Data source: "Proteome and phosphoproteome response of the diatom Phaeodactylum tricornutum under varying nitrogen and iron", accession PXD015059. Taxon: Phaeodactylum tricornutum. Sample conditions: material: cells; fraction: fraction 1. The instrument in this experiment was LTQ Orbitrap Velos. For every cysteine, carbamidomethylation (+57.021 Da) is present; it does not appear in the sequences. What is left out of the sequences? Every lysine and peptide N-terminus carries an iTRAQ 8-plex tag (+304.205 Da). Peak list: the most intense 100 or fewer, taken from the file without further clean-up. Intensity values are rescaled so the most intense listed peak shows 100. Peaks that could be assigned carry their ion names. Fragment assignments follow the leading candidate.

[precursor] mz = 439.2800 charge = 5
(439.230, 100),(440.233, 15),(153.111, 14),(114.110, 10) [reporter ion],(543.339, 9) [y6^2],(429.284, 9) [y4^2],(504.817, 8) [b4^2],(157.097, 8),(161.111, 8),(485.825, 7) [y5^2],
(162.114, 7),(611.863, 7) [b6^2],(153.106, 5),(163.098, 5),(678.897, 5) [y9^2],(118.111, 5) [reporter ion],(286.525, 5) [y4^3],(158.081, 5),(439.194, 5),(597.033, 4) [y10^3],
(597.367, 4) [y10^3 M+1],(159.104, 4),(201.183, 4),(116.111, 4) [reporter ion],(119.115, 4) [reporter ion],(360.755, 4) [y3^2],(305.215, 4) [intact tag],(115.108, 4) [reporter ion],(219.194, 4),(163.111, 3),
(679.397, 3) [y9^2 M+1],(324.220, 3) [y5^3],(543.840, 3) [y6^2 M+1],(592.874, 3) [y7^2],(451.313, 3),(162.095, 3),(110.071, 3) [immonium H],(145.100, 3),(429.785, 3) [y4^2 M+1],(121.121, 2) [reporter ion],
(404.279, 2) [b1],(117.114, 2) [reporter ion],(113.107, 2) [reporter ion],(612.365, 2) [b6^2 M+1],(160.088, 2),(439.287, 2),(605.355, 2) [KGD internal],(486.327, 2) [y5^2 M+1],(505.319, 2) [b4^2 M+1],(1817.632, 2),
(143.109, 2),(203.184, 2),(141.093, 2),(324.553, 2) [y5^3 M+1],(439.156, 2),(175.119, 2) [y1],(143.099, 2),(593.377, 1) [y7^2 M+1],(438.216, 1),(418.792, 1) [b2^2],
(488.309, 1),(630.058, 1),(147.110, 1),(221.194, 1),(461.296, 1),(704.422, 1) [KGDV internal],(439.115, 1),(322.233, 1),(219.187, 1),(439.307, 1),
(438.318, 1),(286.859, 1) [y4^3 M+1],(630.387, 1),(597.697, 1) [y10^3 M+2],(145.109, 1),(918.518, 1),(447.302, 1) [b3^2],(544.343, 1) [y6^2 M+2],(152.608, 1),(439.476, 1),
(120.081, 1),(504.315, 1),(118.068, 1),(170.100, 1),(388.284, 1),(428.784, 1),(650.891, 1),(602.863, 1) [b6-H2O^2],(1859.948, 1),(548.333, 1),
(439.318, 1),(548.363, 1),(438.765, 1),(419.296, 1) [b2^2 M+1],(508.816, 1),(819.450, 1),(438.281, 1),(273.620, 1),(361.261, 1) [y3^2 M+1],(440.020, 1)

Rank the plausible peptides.
VKGDVDIHKLR (confidence 0.99)

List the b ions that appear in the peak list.
b1, b2, b3, b4 and b6.

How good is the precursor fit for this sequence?
Calculated m/z 439.2787 implies an error of +3.1 ppm.

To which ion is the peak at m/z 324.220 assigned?
It is y5^3 at m/z 324.220: the last 5 residues (IHKLR), charge 3+.

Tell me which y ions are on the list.
y1, y3, y4, y5, y6, y7, y9 and y10.